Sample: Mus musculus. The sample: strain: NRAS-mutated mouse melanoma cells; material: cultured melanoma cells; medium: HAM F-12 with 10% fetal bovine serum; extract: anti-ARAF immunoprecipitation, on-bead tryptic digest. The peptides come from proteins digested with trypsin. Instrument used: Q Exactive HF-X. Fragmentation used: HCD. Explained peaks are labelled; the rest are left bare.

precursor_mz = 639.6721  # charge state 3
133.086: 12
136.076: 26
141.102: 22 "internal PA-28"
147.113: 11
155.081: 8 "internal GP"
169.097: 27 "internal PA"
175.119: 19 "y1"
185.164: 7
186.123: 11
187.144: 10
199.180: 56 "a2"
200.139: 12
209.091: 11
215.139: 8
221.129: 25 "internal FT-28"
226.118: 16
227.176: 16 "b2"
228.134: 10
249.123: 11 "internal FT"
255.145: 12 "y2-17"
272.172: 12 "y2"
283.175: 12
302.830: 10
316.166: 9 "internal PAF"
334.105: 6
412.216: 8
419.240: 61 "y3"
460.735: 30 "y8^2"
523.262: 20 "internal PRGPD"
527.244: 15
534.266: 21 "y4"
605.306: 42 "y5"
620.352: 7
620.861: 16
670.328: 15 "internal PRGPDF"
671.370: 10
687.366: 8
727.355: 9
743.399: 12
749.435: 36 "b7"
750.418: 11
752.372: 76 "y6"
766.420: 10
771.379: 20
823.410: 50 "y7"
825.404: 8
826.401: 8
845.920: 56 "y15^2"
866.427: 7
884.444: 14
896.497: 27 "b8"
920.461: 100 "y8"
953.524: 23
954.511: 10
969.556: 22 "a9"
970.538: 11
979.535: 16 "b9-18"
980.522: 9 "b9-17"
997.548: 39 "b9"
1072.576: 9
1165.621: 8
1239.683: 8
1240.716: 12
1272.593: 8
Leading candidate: ILPRGPDFTPAFADFPR
Confidence: confident
Calculated monoisotopic mass: 1915.9945 Da
Bond coverage: 11 of 16
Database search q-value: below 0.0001
Protein's organism: Mus musculus
Observed mass: 1915.994 Da